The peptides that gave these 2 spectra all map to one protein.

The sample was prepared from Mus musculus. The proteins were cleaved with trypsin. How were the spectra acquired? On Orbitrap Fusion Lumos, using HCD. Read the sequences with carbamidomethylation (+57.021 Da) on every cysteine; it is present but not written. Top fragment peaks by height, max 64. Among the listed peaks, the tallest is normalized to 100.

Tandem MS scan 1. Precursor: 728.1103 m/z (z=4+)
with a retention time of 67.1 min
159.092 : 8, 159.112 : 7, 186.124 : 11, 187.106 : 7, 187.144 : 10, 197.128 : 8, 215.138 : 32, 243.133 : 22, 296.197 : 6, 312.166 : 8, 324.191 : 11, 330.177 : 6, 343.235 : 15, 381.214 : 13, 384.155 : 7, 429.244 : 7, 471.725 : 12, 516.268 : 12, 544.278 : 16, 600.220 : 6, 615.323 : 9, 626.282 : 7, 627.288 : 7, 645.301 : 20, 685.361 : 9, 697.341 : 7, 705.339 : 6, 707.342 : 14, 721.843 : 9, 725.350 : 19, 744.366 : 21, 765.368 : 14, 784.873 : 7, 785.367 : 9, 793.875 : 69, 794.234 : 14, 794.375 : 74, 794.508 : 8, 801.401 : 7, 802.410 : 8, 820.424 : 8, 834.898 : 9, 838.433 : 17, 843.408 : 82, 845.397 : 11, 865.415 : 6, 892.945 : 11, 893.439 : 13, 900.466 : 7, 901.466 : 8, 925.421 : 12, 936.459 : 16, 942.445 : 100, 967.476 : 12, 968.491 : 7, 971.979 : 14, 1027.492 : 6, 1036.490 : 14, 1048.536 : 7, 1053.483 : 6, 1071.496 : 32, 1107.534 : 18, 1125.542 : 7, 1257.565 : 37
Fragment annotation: 343.235 y3, 685.361 y6, 845.397 y7, 942.445 y8, 471.725 y8^2, 1071.496 y9, 1257.565 y10, 721.843 y12^2, 765.368 y13^2, 793.875 y14^2, 843.408 y15^2, 892.945 y16^2, 936.459 y17^2, 971.979 y18^2, 1036.490 y19^2, 243.133 b2, 725.350 b6, 838.433 b7, 967.476 b8, 1125.542 b10, 925.421 y8-NH3, 1053.483 y9-H2O, 784.873 y14-H2O^2, 785.367 y14-NH3^2, 834.898 y15-NH3^2, 1027.492 y19-H2O^2, 324.191 b3-H2O, 381.214 b4-H2O, 544.278 b5-H2O, 707.342 b6-H2O, 820.424 b7-H2O, 1107.534 b10-H2O, 215.138 a2, 159.112 internal-SV-CO, 186.124 internal-GK, 187.106 internal-SV, 197.128 internal-PV, 330.177 internal-GSGK, 384.155 internal-GYY, 600.220 internal-PCNNN, 159.092 W immonium, 794.375 y14^2 iso1, 893.439 y16^2 iso1
Plausible peptides:
- ELVGYYIEASVVGSGKWEPCNNNPVK (prob. 99%)

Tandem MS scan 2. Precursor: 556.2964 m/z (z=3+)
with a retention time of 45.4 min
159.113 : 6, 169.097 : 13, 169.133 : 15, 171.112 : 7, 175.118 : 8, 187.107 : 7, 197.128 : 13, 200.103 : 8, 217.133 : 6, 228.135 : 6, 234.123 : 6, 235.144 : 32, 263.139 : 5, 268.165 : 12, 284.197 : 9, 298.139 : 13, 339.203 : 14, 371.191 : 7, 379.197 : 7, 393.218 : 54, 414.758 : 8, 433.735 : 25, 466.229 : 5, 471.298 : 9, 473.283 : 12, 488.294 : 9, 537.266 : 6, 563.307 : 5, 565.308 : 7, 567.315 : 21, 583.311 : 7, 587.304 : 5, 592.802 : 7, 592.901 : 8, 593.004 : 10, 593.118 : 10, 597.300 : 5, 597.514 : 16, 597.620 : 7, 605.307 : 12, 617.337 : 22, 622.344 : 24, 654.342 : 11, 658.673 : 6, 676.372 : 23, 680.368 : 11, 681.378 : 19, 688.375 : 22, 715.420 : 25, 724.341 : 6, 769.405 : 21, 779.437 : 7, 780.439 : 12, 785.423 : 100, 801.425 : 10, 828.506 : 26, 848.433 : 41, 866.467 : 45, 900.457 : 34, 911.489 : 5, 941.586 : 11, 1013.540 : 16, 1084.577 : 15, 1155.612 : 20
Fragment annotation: 175.118 y1, 488.294 y3, 617.337 y4, 688.375 y5, 785.423 y6, 393.218 y6^2, 900.457 y7, 1013.540 y8, 1084.577 y9, 1155.612 y10, 676.372 y12^2, 187.107 b2, 583.311 b6, 654.342 b7, 169.097 b2-H2O, 298.139 b3-H2O, 159.113 a2, 268.165 internal-PVA, 339.203 internal-PVAA, 371.191 internal-AALD, 567.315 internal-PVAALD
Plausible peptides:
- VSEPVAALDPAEK[GG]AR (prob. 99%)

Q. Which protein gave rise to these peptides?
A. Myomesin-1 (Myom1, Q62234).